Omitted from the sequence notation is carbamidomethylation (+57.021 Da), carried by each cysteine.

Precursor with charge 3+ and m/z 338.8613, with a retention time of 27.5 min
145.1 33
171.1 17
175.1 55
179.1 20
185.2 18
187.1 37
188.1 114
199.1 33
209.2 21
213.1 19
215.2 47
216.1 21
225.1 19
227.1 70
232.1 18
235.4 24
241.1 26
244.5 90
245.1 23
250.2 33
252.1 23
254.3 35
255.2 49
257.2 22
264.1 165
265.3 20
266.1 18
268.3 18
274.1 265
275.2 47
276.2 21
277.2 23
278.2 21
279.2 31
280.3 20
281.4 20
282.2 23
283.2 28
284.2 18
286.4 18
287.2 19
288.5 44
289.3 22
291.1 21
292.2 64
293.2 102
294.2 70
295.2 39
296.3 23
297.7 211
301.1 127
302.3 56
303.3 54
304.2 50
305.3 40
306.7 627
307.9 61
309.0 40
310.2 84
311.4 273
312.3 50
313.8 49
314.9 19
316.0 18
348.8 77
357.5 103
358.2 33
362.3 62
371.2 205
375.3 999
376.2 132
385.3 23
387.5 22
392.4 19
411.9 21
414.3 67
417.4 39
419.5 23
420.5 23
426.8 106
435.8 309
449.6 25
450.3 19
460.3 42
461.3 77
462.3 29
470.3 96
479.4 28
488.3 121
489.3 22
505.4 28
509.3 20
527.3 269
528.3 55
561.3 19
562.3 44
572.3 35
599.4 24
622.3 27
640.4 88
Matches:
* GSRPEITVR (prob. 0.99)
Mods: none
Intensity explained: 46%
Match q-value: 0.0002
Organism: Trypanosoma cruzi
Measured neutral mass: 1013.562 Da
Order not fixed by the main ion series: G1-S2, P4-E5
Peak identities: 145.1 = b2, 175.1 = y1, 188.1 = y3^2, 244.5 = y4^2, 264.1 = b5^2, 274.1 = y2, 301.1 = b3, 371.2 = b7^2, 375.3 = y3, 376.2 = y3 iso1, 426.8 = y7-H2O^2, 435.8 = y7^2, 470.3 = y4-H2O or y8-H2O^2, 488.3 = y4, 489.3 = y4 iso1, 527.3 = b5, 528.3 = b5 iso1, 640.4 = b6

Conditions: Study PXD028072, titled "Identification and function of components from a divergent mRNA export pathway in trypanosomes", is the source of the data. Organism: Trypanosoma cruzi Dm28c. Sample conditions: strain: Dm28c; genotype: wild type. Enzyme: trypsin. The mass spectrometer used for acquisition was LTQ Orbitrap XL ETD. Fragment tolerance: 0.5 m/z.